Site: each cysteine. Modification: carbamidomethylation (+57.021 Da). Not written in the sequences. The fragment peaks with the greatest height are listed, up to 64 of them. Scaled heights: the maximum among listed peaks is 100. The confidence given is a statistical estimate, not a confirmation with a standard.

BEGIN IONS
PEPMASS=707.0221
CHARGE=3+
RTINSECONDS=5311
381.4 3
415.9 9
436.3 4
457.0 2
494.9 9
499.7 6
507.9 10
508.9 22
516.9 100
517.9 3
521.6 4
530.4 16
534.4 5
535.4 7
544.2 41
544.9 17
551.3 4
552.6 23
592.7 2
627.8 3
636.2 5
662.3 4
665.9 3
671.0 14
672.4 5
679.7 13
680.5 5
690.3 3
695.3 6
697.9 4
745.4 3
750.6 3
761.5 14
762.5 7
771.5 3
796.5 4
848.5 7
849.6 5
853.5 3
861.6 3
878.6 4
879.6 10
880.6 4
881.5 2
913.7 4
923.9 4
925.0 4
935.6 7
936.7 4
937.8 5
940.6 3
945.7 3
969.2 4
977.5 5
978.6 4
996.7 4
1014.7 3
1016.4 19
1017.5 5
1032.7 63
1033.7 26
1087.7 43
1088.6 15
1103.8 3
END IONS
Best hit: AREYFEGYAPSSPSFALVK (prob. 99%)
Chemical formula: C99H143N23O29
Precursor error: +1.1 ppm
Bond coverage: 7 of 18
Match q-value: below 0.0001
From protein: Bacilliredoxin SAV1514 (SAV1514, Q99TX9)
Precursor neutral mass: 2118.044 Da
Order taken from the database: A1-E6, P13-K19
Fragment matches:
761.5: y7+
848.5: y8+ +S
935.6: y9+ +S
1032.7: y10+ +P
516.9: y10++
552.6: y11++ +A
796.5: b6+
853.5: b7+ +G
1016.4: b8+ +Y
508.9: b8++
1087.7: b9+ +A
544.2: b9++
679.7: b12++ +PSS
507.9: y10-H2O++
671.0: b12-H2O++
762.5: y7+ iso1
936.7: y9+ iso1
1017.5: b8+ iso1
1033.7: y10+ iso1
1088.6: b9+ iso1

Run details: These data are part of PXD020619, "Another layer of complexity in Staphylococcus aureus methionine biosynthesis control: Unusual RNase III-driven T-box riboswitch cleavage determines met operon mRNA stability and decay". Sample source (organism): Staphylococcus aureus subsp. aureus str. Newman. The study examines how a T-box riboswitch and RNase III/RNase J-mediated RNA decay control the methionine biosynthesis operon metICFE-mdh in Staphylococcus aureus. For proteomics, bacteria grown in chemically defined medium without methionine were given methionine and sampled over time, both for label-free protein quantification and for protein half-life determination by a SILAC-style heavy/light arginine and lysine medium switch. Sample details: strain: Newman; material: cells; medium: chemically defined medium without methionine; treatment: methionine addition after methionine deprivation; dose: 10 mM methionine; time: 240 min after methionine addition; method: Orbitrap Elite, label-free. Digestion was done with trypsin. The peptide ions were fragmented by CID. Low-resolution MS/MS; allow 0.5 m/z on fragment masses.